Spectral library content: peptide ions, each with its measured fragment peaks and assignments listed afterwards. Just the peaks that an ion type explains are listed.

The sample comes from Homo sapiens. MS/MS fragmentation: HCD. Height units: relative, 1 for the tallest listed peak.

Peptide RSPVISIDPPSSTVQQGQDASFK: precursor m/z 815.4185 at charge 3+
101.07/0.054 "Q immonium"
120.08/0.075 "F immonium"
129.10/0.198 "y1-H2O+"
130.09/0.055 "y1-NH3+"
147.11/0.149 "y1+"
173.13/0.074 "int IS-CO"
185.09/0.060 "int SP"
185.16/0.024 "int VI-CO"
201.12/0.065 "int IS"
213.16/0.021 "int VI"
282.14/0.063 "int PPS"
294.18/0.076 "y2+"
316.15/0.023 "int SID"
368.23/0.023 "b7-H2O++"
381.21/0.062 "y3+"
440.26/0.100 "b4+"
452.25/0.118 "y4+"
483.27/0.089 "b9++"
495.74/0.048 "y9-H2O++"
531.80/0.025 "b10++"
553.35/0.186 "b5+"
567.28/0.025 "y5+"
622.37/0.048 "b6-H2O+"
640.38/0.077 "b6+"
725.47/0.062 "a7+"
740.36/0.029 "y14++"
752.36/0.213 "y7+"
753.46/0.139 "b7+"
779.88/0.055 "y15-H2O++"
788.88/0.419 "y15++"
851.47/0.022 "b8-NH3+"
862.41/0.051 "y8-H2O+"
863.39/0.087 "y8-NH3+"
868.49/1.000 "b8+"
880.41/0.126 "y8+"
965.54/0.083 "b9+"
990.47/0.047 "y9-H2O+"
991.45/0.146 "y9-NH3+"
1008.47/0.232 "y9+"
1107.55/0.109 "y10+"
1208.59/0.026 "y11+"
1295.62/0.024 "y12+"
1382.65/0.020 "y13+"
1479.71/0.028 "y14+"
1480.71/0.028 "y14+ M+1"
Estimated confidence: 0.99

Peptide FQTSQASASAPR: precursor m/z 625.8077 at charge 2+
101.07/0.080 "Q immonium"
120.08/0.898 "F immonium"
175.12/0.035 "y1+"
200.10/0.054 "int QA"
248.14/0.039 "a2+"
255.14/0.184 "y2-NH3+"
259.11/0.264 "b2-NH3+"
272.17/0.124 "y2+"
276.13/0.658 "b2+"
377.18/0.074 "b3+"
430.24/0.128 "y4+"
501.28/0.132 "y5+"
543.27/0.042 "y11-H2O++"
543.77/0.045 "y11-H2O++ M+1"
588.31/0.344 "y6+"
659.35/0.460 "y7+"
787.40/0.189 "y8+"
874.43/0.482 "y9+"
975.49/1.000 "y10+"
Estimated confidence: 0.99